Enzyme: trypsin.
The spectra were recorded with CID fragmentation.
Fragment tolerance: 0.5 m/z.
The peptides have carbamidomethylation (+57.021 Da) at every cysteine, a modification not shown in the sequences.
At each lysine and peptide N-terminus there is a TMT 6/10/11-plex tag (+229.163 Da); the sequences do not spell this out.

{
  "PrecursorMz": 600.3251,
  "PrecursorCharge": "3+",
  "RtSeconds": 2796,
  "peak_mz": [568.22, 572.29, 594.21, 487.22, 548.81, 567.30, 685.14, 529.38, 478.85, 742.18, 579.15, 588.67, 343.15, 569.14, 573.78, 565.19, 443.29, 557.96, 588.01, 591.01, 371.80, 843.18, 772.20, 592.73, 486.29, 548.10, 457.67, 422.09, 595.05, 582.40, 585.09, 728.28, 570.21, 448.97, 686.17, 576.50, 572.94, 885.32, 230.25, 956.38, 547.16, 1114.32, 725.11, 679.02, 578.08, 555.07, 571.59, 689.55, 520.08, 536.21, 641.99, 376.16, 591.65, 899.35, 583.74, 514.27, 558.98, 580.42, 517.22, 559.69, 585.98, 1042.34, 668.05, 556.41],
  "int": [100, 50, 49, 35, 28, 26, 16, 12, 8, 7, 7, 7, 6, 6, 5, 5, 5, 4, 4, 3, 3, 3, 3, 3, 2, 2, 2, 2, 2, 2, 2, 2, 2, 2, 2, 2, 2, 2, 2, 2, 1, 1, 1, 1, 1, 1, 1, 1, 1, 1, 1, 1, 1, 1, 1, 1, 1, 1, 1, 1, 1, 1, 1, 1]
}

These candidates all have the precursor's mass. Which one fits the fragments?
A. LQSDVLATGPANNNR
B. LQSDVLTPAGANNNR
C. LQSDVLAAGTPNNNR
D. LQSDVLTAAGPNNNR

It is A, LQSDVLATGPANNNR.

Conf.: very strong, 99%
Interpreted peaks: 594.21 = precursor-H2O 3+, 548.81 = b9-H2O 2+, 685.14 = y6, 529.38 = b8 2+, 478.85 = b7 2+, 742.18 = y7, 588.01 = y5, 371.80 = y7 2+, 843.18 = y8, 772.20 = b5, 457.67 = y9 2+, 422.09 = y8 2+, 686.17 = y6 isotope